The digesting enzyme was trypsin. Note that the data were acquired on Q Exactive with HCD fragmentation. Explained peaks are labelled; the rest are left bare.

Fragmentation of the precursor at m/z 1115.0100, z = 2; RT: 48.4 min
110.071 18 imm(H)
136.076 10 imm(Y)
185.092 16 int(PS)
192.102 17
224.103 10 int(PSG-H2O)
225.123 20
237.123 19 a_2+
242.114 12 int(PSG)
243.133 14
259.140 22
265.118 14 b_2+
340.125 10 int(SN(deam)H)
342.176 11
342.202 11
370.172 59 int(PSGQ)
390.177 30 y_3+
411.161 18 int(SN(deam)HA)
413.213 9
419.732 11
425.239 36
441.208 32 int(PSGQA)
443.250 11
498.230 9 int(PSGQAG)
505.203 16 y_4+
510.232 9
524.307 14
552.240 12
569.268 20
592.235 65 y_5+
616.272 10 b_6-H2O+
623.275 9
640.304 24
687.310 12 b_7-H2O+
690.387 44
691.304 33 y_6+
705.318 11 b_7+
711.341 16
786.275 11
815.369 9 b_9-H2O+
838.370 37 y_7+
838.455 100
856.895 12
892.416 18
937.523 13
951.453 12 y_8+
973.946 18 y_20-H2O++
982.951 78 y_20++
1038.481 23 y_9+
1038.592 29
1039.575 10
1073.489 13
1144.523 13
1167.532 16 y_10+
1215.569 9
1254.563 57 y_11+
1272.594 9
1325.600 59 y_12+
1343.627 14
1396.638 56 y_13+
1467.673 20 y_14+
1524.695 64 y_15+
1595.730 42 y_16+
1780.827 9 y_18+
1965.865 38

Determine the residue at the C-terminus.
Tyrosine, written Y.

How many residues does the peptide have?
A total of 22 residues.

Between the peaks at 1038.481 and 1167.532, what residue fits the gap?
The peaks are 129.051 apart, matching glutamate (E) with residue mass 129.043.

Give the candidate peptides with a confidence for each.
YTPSGQAGAAASESLFVSN(deam)HAY
Match probability: 99%

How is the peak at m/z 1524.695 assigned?
That's y_15+ at m/z 1524.695, in other words the last 15 residues (GAAASESLFVSNHAY), charge 1+.